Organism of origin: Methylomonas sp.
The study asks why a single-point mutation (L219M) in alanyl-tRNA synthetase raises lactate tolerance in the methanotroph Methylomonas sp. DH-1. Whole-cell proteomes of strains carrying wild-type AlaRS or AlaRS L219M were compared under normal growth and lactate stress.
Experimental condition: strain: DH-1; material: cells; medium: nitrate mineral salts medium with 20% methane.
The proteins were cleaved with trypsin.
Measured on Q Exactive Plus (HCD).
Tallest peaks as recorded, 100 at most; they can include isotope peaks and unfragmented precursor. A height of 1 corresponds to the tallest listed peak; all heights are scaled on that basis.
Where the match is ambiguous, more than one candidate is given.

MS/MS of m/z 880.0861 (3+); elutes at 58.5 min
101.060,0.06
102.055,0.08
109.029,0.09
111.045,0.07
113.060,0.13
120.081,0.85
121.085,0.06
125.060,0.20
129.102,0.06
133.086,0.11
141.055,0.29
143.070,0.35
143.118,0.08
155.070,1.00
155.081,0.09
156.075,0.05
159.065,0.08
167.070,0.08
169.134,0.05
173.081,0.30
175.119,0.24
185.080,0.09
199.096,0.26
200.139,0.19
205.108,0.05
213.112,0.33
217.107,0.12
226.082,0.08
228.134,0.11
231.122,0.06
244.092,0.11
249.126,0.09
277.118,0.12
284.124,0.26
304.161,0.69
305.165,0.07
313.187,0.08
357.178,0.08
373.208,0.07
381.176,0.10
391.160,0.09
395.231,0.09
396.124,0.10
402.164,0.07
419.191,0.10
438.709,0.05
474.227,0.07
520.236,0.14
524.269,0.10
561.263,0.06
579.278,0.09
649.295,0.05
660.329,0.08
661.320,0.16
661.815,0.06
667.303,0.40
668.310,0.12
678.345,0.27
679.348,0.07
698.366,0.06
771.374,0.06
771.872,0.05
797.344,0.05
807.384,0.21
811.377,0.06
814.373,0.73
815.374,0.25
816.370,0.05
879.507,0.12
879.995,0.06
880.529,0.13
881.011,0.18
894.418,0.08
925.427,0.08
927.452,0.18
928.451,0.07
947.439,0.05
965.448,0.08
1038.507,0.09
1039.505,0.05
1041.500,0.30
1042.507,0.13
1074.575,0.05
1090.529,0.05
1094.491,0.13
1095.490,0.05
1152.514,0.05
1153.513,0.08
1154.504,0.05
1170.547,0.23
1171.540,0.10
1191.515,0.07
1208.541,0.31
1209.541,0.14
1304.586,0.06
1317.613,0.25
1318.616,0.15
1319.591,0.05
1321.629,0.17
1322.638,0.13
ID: PGEPPTVESAENLFENLFFTDER (prob. 90%)
Modified residues: none
Formula: C118H172N28O41
Theoretical neutral mass: 2637.2235 Da
Matched intensity: 60%
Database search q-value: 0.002
Precursor neutral mass: 2637.236 Da
Residues the ladder does not order: P1-G2, P5-T6
What each peak is:
- 102.06: imm. E
- 120.08: imm. F
- 121.09: imm. F isotope
- 155.08: b2
- 175.12: y1
- 200.14: int. NL-CO
- 226.08: int. EN-H2O
- 228.13: int. NL
- 244.09: int. EN
- 277.12: int. FE
- 284.12: b3
- 304.16: y2
- 305.17: y2 isotope
- 357.18: int. ENL
- 381.18: b4
- 391.16: int. FEN
- 395.23: int. PPTV
- 402.16: y3-NH3
- 419.19: y3
- 520.24: y4
- 524.27: int. PPTVE
- 561.26: b6-H2O
- 579.28: b6
- 649.30: y5-H2O
- 660.33: b7-H2O
- 667.30: y5
- 668.31: y5 isotope
- 678.35: b7
- 679.35: b7 isotope
- 797.34: y6-NH3
- 807.38: b8
- 814.37: y6
- 815.37: y6 isotope
- 894.42: b9
- 927.45: y7
- 928.45: y7 isotope
- 947.44: b10-H2O
- 965.45: b10
- 1041.50: y8
- 1042.51: y8 isotope
- 1094.49: b11
- 1095.49: b11 isotope
- 1153.51: y9-NH3
- 1170.55: y9
- 1191.52: b12-NH3
- 1208.54: b12
- 1209.54: b12 isotope
- 1304.59: b13-NH3
- 1317.61: y10
- 1318.62: y10 isotope
- 1321.63: b13
- 1322.64: b13 isotope